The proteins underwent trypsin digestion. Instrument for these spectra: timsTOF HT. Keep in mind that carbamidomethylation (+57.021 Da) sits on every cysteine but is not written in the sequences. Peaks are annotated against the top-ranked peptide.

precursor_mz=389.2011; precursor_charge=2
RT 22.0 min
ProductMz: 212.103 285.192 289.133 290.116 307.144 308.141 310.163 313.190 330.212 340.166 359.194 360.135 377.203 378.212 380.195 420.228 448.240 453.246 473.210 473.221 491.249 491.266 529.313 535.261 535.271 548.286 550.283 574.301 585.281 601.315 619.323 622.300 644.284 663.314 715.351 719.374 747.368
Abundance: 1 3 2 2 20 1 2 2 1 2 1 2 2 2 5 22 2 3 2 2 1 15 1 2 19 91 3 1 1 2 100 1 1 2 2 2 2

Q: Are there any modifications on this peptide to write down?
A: No, there is none to report.

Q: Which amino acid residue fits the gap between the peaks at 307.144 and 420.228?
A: A difference of 113.084 is observed; it matches leucine or isoleucine (L/I), residue mass 113.084.

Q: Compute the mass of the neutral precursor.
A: Take the m/z, subtract 1.00728, multiply what remains by 2, and you get 776.388 Da.

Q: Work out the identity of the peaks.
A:
mz,ion
212.103,b3-H2O
289.133,y2-H2O
290.116,y2-NH3
307.144,y2
310.163,y6²⁺
313.190,internal-AGAL
340.166,b5-H2O
380.195,parent-H2O²⁺
420.228,y3
453.246,b6-H2O
491.266,y4
548.286,y5
619.323,y6

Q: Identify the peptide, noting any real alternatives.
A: GTAGALCK
Posterior probability: 0.99

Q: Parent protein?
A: Capsid and scaffold protein (A0A6M4B771, Pseudomonas phage), residues 364 to 371.

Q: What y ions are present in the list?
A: y2, y3, y4, y5 and y6.

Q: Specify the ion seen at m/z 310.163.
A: m/z: 310.163 | Ion: y6²⁺ | Description: the last 6 residues (AGALCK), charge 2+